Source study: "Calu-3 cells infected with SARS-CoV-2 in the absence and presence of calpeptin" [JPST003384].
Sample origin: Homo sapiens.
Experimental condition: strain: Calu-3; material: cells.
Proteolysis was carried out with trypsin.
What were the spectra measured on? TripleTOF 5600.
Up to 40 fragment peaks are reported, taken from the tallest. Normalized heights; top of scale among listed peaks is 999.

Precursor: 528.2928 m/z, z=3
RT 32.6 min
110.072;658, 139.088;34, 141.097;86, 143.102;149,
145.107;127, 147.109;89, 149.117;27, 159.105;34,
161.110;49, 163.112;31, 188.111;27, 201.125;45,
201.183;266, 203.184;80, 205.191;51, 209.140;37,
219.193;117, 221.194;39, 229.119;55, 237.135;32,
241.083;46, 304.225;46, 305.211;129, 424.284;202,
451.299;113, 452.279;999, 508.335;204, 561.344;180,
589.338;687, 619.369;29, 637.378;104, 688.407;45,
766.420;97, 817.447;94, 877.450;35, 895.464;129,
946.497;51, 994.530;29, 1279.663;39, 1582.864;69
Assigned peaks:
  110.072 imm. H
  209.140 HV-28 internal
  229.119 VE internal
  237.135 HV internal
  305.211 cleaved tag
  424.284 a(1)
  452.279 b(1)
  508.335 y(2)
  561.344 a(2)
  589.338 b(2)
  619.369 y(3)-18
  637.378 y(3)
  688.407 b(3)
  766.420 y(4)
  817.447 b(4)
  877.450 y(5)-18
  895.464 y(5)
  946.497 b(5)
  994.530 y(6)
  1582.864 parent
Proposed sequence: [iTRAQ8plex]-FHVEEEGK[iTRAQ8plex], 0.99
Formula: C57[13C]14H111N17[15N]2O21 | Mass error: -2.9 ppm | Intensity explained: 72% | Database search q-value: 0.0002 | Precursor neutral mass: 1581.857 Da